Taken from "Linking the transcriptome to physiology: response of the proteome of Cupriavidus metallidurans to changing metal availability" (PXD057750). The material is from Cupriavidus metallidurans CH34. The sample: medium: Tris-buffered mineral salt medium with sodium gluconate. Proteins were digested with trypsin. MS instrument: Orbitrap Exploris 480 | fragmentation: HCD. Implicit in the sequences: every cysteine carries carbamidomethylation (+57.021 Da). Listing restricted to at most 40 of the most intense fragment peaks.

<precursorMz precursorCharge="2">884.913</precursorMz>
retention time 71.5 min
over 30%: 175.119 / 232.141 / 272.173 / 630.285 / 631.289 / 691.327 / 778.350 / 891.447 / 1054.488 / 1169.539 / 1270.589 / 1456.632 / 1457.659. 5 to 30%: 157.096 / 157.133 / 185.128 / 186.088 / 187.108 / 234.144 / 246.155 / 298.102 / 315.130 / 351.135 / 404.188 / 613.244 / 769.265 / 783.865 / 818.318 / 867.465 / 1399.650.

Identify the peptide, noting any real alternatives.
LAQGETDYLSGMAGEAR
Confidence: very strong, 99%

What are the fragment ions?
175.119 (y(1)), 246.155 (y(2)), 691.327 (y(7)), 778.350 (y(8)), 891.447 (y(9)), 1054.488 (y(10)), 1169.539 (y(11)), 1270.589 (y(12)), 1456.632 (y(14)), 185.128 (b(2)), 157.133 (a(2)), 186.088 (int. QG), 315.130 (int. QGE)

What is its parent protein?
NAD(P)/FAD-dependent oxidoreductase (Rmet_1600, Q1LMZ3), residues 231 to 247.

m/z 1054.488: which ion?
m/z 1054.488 is due to y(10), that is, the last 10 residues (YLSGMAGEAR), charge 1+.

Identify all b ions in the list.
b2.

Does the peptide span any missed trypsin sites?
Zero missed sites.